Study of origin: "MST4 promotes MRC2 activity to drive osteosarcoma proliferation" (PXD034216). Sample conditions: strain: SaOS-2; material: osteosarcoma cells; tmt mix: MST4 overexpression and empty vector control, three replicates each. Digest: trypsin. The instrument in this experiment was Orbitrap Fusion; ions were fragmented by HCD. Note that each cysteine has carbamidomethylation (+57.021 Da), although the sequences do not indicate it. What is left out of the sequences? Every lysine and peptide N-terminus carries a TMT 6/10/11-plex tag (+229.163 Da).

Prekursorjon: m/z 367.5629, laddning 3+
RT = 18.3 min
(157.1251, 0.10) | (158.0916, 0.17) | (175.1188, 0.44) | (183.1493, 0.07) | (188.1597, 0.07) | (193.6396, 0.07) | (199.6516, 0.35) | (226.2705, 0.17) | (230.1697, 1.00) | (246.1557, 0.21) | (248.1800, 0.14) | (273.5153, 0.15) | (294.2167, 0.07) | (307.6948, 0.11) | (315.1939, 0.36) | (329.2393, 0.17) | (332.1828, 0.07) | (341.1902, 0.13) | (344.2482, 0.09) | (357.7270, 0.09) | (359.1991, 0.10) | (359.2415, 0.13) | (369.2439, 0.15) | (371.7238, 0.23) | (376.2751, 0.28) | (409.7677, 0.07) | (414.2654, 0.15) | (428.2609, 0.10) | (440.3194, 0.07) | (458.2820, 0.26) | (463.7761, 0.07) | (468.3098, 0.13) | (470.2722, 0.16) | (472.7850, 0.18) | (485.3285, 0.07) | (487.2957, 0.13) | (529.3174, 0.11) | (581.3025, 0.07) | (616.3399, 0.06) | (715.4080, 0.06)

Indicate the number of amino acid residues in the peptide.
7 residues in total.

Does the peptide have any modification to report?
Nope.

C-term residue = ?
Arginine, symbol R.

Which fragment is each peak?
175.1188  y1 +R
246.1557  y2 +A
359.2415  y3 +L
487.2957  y4 +Q
616.3399  y5 +E
715.4080  y6 +V
193.6396  b1(2+) +R
307.6948  b3(2+) +VE
371.7238  b4(2+) +Q
428.2609  b5(2+) +L
158.0916  y1-NH3
470.2722  y4-NH3
468.3098  b2-NH3
230.1697  whole tag

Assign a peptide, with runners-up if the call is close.
1. RVEQLAR	99%

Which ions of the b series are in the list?
b1, b3, b4 and b5.